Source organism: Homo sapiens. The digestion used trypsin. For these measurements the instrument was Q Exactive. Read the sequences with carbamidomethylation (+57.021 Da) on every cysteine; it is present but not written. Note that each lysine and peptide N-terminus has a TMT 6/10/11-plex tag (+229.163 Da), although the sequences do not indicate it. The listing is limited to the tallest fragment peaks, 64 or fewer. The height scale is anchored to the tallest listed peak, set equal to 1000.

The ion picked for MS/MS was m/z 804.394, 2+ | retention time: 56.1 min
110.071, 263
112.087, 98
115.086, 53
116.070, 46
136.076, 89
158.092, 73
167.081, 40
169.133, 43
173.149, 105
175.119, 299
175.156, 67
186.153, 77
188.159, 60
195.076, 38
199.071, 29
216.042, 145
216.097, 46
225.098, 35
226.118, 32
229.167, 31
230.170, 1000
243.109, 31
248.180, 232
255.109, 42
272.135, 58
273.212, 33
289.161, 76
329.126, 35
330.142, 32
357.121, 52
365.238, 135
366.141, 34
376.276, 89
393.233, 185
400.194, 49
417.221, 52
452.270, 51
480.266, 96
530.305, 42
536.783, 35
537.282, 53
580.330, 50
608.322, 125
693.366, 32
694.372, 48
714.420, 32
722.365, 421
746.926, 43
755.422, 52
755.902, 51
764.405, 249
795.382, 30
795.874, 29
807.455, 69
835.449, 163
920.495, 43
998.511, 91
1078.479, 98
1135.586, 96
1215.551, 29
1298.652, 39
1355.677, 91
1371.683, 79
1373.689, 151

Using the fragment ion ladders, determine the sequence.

Precursor at m/z 804.394 and 2+, hence neutral mass 1606.773 Da.

The y series goes from the C-terminus, and its starting value is water plus a proton (19.018):
y1 175.119: +156.101 = R
y2 289.161: +114.042 = N
y3 417.221: +128.060 = Q
y4 530.305: +113.084 = L/I
y ion 1215.551: +685.246 = a gap that this step does not resolve
From the final y ion to the full peptide (MH+): 392.23 = Y with the terminal +229.16

Series: b; read from: N-terminus; start: a proton (1.007):
b1 393.233: +392.226 = Y with the terminal +229.16
b2 480.266: +87.033 = S
b3 608.322: +128.056 = Q
b4 722.365: +114.043 = N
b5 835.449: +113.084 = L/I
b6 1078.479: +243.030 = Y(+79.97)

YSQNIY(ph)IQNR is the matched peptide, and its calculated mass is 1606.771 Da. These steps cannot tell L from I.

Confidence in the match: 99%
Matched peaks: [(112.09, "R-NH3 immonium"), (136.08, "Y immonium"), (158.09, "y1-NH3"), (175.12, "y1"), (216.04, "Y(ph) immonium"), (230.17, "tag ion"), (272.14, "y2-NH3"), (289.16, "y2"), (330.14, "int SQN"), (365.24, "a1"), (393.23, "b1"), (400.19, "y3-NH3"), (417.22, "y3"), (452.27, "a2"), (480.27, "b2"), (530.31, "y4"), (580.33, "a3"), (608.32, "b3"), (694.37, "a4"), (722.37, "b4"), (795.38, "precursor-H2O 2+"), (795.87, "precursor-NH3 2+"), (807.46, "a5"), (835.45, "b5"), (1078.48, "b6"), (1215.55, "y9")]